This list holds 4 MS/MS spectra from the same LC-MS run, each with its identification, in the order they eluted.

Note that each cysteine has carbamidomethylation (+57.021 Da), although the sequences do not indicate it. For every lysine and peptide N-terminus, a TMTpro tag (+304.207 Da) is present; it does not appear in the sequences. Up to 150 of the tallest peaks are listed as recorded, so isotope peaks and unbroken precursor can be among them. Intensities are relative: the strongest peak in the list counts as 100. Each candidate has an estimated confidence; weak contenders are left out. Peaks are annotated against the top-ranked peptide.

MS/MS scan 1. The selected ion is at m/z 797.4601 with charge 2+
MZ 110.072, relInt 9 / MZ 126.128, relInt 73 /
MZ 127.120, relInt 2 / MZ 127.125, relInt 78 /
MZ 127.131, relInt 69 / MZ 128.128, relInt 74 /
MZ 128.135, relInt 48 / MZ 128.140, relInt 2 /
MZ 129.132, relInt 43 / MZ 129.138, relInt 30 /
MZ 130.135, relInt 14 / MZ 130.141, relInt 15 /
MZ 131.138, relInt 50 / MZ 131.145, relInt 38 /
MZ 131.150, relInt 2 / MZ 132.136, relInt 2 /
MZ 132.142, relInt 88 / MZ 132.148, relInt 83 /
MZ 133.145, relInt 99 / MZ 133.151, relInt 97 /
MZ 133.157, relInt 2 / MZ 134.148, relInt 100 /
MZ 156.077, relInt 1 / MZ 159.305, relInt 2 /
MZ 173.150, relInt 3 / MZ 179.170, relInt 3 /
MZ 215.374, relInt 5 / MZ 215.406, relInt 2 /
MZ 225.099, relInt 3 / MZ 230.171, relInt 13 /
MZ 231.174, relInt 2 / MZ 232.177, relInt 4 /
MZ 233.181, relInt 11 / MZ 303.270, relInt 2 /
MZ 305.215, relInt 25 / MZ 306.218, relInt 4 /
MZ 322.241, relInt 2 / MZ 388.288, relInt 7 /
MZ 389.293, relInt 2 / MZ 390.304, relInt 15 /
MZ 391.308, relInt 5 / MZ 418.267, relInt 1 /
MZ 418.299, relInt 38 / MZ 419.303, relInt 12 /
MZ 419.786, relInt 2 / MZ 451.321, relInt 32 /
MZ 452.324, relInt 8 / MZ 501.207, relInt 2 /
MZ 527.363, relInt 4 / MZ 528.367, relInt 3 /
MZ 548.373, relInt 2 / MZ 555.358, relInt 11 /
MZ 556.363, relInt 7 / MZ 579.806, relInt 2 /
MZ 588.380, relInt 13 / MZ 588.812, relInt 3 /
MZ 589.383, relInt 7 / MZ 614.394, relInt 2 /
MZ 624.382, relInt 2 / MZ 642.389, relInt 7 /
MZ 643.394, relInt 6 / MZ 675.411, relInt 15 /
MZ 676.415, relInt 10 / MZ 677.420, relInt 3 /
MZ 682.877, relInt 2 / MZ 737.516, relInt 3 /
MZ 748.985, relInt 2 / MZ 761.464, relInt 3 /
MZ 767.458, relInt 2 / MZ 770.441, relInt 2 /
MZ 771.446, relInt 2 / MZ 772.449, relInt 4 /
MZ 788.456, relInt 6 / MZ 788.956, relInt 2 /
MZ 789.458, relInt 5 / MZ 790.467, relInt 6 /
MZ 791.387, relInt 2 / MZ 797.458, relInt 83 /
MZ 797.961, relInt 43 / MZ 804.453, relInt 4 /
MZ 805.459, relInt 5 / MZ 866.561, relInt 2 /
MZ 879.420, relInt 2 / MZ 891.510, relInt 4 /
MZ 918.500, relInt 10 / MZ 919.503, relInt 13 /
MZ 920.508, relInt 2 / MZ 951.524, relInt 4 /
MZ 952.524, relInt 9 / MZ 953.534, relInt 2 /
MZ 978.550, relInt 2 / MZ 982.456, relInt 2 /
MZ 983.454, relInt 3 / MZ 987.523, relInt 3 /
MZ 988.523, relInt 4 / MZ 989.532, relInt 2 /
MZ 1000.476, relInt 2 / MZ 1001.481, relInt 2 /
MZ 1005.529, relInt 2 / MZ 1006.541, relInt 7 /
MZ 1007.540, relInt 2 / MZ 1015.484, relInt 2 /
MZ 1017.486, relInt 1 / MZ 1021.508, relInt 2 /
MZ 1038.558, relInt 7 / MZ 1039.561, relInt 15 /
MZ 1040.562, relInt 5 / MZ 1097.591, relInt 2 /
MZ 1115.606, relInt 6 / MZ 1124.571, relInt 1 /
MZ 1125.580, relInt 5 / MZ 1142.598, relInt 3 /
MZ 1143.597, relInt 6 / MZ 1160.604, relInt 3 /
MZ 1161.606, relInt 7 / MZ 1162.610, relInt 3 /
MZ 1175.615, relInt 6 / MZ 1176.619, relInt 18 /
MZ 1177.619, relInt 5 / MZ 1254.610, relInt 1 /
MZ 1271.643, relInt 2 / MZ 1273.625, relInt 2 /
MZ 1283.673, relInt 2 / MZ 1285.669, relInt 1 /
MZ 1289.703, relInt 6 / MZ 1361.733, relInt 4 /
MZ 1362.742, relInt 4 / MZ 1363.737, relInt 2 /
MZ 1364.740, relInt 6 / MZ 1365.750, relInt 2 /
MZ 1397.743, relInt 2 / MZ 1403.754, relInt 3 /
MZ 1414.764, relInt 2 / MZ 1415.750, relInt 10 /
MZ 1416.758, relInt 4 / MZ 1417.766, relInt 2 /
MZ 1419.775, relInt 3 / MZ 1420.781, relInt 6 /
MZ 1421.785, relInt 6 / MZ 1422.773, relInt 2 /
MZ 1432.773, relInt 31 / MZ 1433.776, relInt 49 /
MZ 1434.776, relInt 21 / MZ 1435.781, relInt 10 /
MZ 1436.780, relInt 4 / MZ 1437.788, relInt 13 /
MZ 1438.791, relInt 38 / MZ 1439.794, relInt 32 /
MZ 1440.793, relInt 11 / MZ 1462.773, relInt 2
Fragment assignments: 451.321 y1, 588.380 y2, 675.411 y3, 804.453 y4, 951.524 y5, 1038.558 y6, 1175.615 y7, 418.299 b1, 555.358 b2, 642.389 b3, 918.500 b5, 1005.529 b6, 1142.598 b7, 624.382 b3-H2O, 771.446 b4-H2O, 987.523 b6-H2O, 390.304 a1, 527.363 a2, 614.394 a3, 501.207 internal-HSFE, 110.072 immonium H, 305.215 intact tag, 126.128 reporter ion, 127.120 reporter ion, 127.125 reporter ion, 127.131 reporter ion, 128.128 reporter ion, 128.135 reporter ion, 128.140 reporter ion, 129.132 reporter ion, 129.138 reporter ion, 130.135 reporter ion, 130.141 reporter ion, 131.138 reporter ion, 131.145 reporter ion, 131.150 reporter ion, 132.136 reporter ion, 132.142 reporter ion, 132.148 reporter ion, 133.145 reporter ion, 133.151 reporter ion, 133.157 reporter ion, 134.148 reporter ion, 306.218 intact tag iso1, 391.308 a1 iso1, 419.303 b1 iso1, 452.324 y1 iso1, 528.367 a2 iso1, 556.363 b2 iso1, 589.383 y2 iso1, 643.394 b3 iso1, 676.415 y3 iso1, 677.420 y3 iso2, 772.449 b4-H2O iso1, 805.459 y4 iso1, 919.503 b5 iso1, 920.508 b5 iso2, 952.524 y5 iso1, 953.534 y5 iso2, 988.523 b6-H2O iso1, 989.532 b6-H2O iso2, 1006.541 b6 iso1, 1007.540 b6 iso2, 1039.561 y6 iso1, 1040.562 y6 iso2, 1143.597 b7 iso1, 1176.619 y7 iso1, 1177.619 y7 iso2
Best candidate: LHSFESHK picked at isotope +1 (99%)
Chemical formula: C60[13C]14H115N15[15N]4O19
Calculated monoisotopic mass: 1591.8968 Da
Bond coverage: 7 of 7

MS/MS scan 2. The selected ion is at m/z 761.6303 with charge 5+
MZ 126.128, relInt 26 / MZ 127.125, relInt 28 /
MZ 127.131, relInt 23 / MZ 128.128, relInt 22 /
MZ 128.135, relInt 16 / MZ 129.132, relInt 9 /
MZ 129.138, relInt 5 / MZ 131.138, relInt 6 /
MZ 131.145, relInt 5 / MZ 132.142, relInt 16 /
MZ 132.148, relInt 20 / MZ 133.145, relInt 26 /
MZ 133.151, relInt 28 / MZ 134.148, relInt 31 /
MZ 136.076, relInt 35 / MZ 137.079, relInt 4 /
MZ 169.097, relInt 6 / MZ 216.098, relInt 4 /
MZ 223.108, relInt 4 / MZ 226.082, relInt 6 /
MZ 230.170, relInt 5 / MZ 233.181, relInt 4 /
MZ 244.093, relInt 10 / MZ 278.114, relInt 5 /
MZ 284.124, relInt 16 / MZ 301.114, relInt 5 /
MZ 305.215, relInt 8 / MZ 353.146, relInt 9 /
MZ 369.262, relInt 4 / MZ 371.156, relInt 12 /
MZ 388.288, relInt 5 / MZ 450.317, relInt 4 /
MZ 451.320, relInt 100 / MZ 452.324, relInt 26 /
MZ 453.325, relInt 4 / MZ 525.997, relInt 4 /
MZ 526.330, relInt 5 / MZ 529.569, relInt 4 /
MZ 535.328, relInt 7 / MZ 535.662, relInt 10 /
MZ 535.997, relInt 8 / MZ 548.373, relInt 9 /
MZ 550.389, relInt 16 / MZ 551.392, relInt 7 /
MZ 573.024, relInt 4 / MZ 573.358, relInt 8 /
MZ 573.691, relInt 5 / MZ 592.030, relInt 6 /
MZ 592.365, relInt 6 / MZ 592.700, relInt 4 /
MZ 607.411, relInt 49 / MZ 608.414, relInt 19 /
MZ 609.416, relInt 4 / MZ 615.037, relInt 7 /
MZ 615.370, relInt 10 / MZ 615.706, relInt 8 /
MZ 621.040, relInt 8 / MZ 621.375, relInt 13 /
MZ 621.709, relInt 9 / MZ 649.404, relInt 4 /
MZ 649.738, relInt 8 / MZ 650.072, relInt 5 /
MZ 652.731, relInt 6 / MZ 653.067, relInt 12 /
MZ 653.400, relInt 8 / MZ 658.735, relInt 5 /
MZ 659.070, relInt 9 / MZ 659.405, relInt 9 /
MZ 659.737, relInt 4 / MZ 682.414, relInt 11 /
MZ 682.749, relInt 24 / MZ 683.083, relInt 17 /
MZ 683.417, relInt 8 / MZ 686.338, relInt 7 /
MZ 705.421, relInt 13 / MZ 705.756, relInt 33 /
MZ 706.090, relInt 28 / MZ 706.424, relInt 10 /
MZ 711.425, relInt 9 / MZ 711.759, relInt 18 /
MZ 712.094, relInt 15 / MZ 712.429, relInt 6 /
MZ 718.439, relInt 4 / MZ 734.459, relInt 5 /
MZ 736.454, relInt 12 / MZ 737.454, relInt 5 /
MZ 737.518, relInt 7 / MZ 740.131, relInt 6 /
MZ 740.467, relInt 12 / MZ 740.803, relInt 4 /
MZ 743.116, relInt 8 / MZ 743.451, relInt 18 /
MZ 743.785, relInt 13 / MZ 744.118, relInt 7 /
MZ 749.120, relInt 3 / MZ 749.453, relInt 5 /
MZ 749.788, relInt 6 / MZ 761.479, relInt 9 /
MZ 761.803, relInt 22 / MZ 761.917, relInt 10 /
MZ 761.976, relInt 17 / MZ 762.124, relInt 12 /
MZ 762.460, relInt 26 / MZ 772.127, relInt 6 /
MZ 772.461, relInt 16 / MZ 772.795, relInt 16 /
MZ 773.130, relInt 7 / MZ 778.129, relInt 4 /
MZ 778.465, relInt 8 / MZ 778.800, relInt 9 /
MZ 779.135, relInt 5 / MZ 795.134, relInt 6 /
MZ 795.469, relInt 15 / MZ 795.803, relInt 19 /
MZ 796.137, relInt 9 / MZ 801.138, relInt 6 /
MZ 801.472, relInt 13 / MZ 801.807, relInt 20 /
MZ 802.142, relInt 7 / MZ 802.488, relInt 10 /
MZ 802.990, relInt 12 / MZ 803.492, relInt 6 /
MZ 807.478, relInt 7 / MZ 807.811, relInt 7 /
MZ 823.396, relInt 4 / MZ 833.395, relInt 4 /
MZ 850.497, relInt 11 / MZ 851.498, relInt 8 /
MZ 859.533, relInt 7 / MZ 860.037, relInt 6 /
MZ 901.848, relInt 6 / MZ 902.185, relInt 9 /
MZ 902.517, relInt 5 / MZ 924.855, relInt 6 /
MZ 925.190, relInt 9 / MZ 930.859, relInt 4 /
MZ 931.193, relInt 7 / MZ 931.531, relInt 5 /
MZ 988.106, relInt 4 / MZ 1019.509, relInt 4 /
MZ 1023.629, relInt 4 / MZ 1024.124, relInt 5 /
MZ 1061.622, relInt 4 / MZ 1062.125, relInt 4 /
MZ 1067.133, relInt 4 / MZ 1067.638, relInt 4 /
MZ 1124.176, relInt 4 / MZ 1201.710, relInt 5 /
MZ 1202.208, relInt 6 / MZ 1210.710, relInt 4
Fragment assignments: 451.320 y1, 550.389 y2, 607.411 y3, 736.454 y4, 850.497 y5, 737.518 b1, 369.262 b1++, 802.488 b10++, 535.328 b10+++, 573.024 b11+++, 592.030 b12+++, 621.040 b13+++, 658.735 b14+++, 682.414 b15+++, 711.425 b16+++, 749.120 b17+++, 778.129 b18+++, 718.439 y4-H2O, 284.124 internal-PAD, 301.114 internal-NEG, 371.156 internal-SPAD, 136.076 immonium Y, 305.215 intact tag, 126.128 reporter ion, 127.125 reporter ion, 127.131 reporter ion, 128.128 reporter ion, 128.135 reporter ion, 129.132 reporter ion, 129.138 reporter ion, 131.138 reporter ion, 131.145 reporter ion, 132.142 reporter ion, 132.148 reporter ion, 133.145 reporter ion, 133.151 reporter ion, 134.148 reporter ion, 137.079 immonium Y iso1, 452.324 y1 iso1, 453.325 y1 iso2, 535.662 b10+++ iso1, 535.997 b10+++ iso2, 551.392 y2 iso1, 573.358 b11+++ iso1, 573.691 b11+++ iso2, 592.365 b12+++ iso1, 592.700 b12+++ iso2, 608.414 y3 iso1, 609.416 y3 iso2, 621.375 b13+++ iso1, 621.709 b13+++ iso2, 659.070 b14+++ iso1, 659.405 b14+++ iso2, 659.737 b14+++ iso3, 682.749 b15+++ iso1, 683.083 b15+++ iso2, 683.417 b15+++ iso3, 711.759 b16+++ iso1, 712.094 b16+++ iso2, 712.429 b16+++ iso3, 737.454 y4 iso1, 749.453 b17+++ iso1, 749.788 b17+++ iso2, 778.465 b18+++ iso1, 778.800 b18+++ iso2, 779.135 b18+++ iso3, 802.990 b10++ iso1, 803.492 b10++ iso2, 851.498 y5 iso1
Best candidate: KPPRPGAPGHLGSLASLSSPADSYNEGVK picked at isotope +2 (99%)
Chemical formula: C150[13C]21H276N40[15N]6O50
Calculated monoisotopic mass: 3801.0995 Da
Bond coverage: 15 of 28

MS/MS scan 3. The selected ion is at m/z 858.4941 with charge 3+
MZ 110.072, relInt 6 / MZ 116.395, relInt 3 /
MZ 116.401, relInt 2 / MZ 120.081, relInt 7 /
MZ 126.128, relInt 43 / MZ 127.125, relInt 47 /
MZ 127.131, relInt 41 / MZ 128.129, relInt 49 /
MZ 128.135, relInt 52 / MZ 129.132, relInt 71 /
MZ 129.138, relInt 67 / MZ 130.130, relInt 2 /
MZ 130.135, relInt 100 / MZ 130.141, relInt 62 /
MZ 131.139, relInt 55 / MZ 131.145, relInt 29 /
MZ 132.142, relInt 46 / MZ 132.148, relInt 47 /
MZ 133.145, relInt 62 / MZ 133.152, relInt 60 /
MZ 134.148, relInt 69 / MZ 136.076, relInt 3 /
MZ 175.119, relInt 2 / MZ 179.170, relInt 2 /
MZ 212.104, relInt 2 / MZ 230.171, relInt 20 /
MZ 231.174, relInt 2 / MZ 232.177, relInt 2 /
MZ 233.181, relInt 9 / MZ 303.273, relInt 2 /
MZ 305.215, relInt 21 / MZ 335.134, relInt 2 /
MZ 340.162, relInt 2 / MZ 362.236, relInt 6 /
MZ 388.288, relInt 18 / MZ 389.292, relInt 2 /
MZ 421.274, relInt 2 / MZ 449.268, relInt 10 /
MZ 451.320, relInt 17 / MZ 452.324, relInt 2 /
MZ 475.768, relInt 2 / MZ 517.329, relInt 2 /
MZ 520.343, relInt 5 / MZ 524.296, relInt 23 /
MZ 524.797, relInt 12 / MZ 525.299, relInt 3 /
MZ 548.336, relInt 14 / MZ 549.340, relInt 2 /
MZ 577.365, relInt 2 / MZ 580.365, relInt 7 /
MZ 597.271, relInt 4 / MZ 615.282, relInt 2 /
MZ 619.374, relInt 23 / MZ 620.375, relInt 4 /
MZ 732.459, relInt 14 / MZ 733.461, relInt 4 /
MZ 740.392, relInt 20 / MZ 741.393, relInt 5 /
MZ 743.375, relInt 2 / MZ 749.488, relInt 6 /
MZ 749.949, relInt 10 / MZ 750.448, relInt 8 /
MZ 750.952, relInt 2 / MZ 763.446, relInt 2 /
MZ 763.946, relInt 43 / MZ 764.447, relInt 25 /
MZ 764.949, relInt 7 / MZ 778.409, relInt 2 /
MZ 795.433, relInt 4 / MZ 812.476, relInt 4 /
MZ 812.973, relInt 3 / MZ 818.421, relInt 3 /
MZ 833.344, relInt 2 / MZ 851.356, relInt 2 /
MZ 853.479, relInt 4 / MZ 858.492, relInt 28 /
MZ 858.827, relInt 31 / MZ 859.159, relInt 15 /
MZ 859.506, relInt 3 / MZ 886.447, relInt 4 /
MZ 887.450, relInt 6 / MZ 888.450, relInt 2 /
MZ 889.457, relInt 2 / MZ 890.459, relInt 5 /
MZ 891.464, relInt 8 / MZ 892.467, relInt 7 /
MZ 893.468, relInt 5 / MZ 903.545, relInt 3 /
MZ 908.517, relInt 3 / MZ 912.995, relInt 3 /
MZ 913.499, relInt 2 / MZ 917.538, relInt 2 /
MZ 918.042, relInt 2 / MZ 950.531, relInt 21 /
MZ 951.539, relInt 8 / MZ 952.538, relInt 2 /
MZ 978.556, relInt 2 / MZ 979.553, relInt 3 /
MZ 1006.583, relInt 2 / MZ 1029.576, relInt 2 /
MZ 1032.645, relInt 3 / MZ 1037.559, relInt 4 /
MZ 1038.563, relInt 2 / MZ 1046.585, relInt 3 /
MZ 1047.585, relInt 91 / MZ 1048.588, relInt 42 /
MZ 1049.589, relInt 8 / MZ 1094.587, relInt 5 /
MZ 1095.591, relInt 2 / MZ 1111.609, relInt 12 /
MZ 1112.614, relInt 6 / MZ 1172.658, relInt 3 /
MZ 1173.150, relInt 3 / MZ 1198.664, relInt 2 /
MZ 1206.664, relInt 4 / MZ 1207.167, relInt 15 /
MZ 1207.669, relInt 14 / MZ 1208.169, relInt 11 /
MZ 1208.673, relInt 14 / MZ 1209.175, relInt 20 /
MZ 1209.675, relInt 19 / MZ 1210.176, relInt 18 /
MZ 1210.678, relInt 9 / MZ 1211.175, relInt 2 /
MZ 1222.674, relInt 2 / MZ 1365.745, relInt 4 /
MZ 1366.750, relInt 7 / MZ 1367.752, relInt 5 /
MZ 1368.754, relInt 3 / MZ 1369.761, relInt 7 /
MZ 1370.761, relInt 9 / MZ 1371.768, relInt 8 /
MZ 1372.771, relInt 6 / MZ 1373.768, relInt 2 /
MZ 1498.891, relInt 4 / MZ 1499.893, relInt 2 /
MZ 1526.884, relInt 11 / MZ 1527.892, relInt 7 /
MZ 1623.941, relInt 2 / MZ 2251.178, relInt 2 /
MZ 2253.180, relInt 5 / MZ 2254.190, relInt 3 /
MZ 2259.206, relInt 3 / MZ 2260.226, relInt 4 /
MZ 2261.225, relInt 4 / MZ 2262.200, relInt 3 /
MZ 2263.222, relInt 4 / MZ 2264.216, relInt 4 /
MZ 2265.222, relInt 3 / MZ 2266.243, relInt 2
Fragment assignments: 451.320 y1, 580.365 y2, 740.392 y3, 853.479 y4, 475.768 y5++, 1047.585 y6, 524.296 y6++, 362.236 b1, 449.268 b2, 548.336 b3, 619.374 b4, 732.459 b5, 950.531 b6, 1037.559 b7, 1094.587 b8, 1526.884 b9, 763.946 b9++, 1623.941 b10, 812.476 b10++, 917.538 b12++, 1029.576 y6-H2O, 912.995 y10-NH3++, 421.274 a2, 520.343 a3, 1498.891 a9, 858.492 precursor+++, 577.365 internal-SGK, 597.271 internal-PPICE, 795.433 internal-W[Dioxidation]SGK, 305.215 intact tag, 126.128 reporter ion, 127.125 reporter ion, 127.131 reporter ion, 128.129 reporter ion, 128.135 reporter ion, 129.132 reporter ion, 129.138 reporter ion, 130.130 reporter ion, 130.135 reporter ion, 130.141 reporter ion, 131.139 reporter ion, 131.145 reporter ion, 132.142 reporter ion, 132.148 reporter ion, 133.145 reporter ion, 133.152 reporter ion, 134.148 reporter ion, 452.324 y1 iso1, 524.797 y6++ iso1, 525.299 y6++ iso2, 549.340 b3 iso1, 620.375 b4 iso1, 733.461 b5 iso1, 741.393 y3 iso1, 764.447 b9++ iso1, 764.949 b9++ iso2, 812.973 b10++ iso1, 858.827 precursor+++ iso1, 859.159 precursor+++ iso2, 913.499 y10-NH3++ iso1, 918.042 b12++ iso1, 951.539 b6 iso1, 952.538 b6 iso2, 1038.563 b7 iso1, 1048.588 y6 iso1, 1049.589 y6 iso2, 1095.591 b8 iso1, 1499.893 a9 iso1, 1527.892 b9 iso1
Best candidate: GSVAIW[Dioxidation]SGKPPICEK (90%)
Chemical formula: C97[13C]21H192N22[15N]6O32S
Calculated monoisotopic mass: 2572.4505 Da
Precursor mass error: +3.9 ppm
Bond coverage: 14 of 14

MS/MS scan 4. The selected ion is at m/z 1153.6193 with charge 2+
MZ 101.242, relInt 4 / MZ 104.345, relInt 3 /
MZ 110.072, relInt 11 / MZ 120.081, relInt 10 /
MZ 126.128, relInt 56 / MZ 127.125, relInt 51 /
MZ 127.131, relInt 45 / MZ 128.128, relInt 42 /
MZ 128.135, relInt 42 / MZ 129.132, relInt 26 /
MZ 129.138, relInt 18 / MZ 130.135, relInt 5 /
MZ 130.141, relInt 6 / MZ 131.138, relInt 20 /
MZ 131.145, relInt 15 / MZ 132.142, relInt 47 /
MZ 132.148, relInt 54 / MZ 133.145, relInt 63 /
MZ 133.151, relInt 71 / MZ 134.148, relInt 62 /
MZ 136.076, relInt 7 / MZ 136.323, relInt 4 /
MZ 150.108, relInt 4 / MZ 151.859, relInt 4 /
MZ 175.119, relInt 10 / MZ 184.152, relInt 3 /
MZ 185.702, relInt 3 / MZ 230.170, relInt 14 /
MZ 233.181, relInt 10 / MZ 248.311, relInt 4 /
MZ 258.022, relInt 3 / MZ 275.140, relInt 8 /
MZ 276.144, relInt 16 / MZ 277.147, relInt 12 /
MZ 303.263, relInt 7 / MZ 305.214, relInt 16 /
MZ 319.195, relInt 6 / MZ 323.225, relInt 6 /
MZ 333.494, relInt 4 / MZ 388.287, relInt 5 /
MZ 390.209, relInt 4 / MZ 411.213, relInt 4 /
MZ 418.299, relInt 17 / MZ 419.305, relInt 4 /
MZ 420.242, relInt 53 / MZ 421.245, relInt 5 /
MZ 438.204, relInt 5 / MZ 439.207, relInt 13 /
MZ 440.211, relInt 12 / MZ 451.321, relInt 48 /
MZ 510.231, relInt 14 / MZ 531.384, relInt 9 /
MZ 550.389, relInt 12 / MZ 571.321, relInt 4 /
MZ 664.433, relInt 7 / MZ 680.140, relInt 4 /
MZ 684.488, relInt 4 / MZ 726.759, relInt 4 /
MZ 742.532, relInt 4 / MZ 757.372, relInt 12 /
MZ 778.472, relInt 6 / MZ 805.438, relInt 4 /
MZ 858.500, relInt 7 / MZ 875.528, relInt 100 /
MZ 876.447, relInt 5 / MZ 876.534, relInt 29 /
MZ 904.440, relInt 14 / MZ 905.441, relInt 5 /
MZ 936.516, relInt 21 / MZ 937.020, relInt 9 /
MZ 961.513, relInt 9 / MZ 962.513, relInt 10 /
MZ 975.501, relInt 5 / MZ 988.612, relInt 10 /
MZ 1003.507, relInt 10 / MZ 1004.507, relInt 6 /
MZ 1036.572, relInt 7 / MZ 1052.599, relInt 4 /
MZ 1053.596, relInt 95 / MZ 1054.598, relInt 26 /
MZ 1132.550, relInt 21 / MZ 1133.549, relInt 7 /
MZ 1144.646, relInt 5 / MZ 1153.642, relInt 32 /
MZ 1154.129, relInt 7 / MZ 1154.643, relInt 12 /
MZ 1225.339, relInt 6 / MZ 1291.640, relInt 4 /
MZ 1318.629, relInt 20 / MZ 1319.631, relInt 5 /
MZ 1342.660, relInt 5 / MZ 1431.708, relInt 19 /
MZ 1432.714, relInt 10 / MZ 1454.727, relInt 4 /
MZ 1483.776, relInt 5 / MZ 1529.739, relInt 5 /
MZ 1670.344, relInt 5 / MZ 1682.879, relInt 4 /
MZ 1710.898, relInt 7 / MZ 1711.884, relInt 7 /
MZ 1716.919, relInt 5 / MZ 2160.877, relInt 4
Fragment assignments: 451.321 y1, 550.389 y2, 664.433 y3, 778.472 y4, 875.528 y5, 988.612 y6, 420.242 b1, 757.372 b4, 904.440 b5, 1003.507 b6, 1132.550 b7, 1318.629 b8, 1431.708 b9, 858.500 y5-NH3, 876.447 a5, 120.081 immonium F, 136.076 immonium Y, 305.214 intact tag, 126.128 reporter ion, 127.125 reporter ion, 127.131 reporter ion, 128.128 reporter ion, 128.135 reporter ion, 129.132 reporter ion, 129.138 reporter ion, 130.135 reporter ion, 130.141 reporter ion, 131.138 reporter ion, 131.145 reporter ion, 132.142 reporter ion, 132.148 reporter ion, 133.145 reporter ion, 133.151 reporter ion, 134.148 reporter ion, 421.245 b1 iso1, 876.534 y5 iso1, 905.441 b5 iso1, 1004.507 b6 iso1, 1133.549 b7 iso1, 1319.631 b8 iso1, 1432.714 b9 iso1
Best candidate: N[Deamidated]SSYFVEWIPNNVK (99%)
Chemical formula: C95[13C]14H162N20[15N]4O30
Calculated monoisotopic mass: 2305.2240 Da
Precursor mass error: +0.0 ppm
Bond coverage: 11 of 13

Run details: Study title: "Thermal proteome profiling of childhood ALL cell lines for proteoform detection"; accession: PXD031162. Organism of origin: Homo sapiens. Experimental condition: material: cells; health: childhood B cell precursor acute lymphoblastic leukemia; extract: soluble protein after heat treatment; fraction: 55. Protein cleavage by trypsin. Recorded with HCD fragmentation (instrument: Q Exactive HF).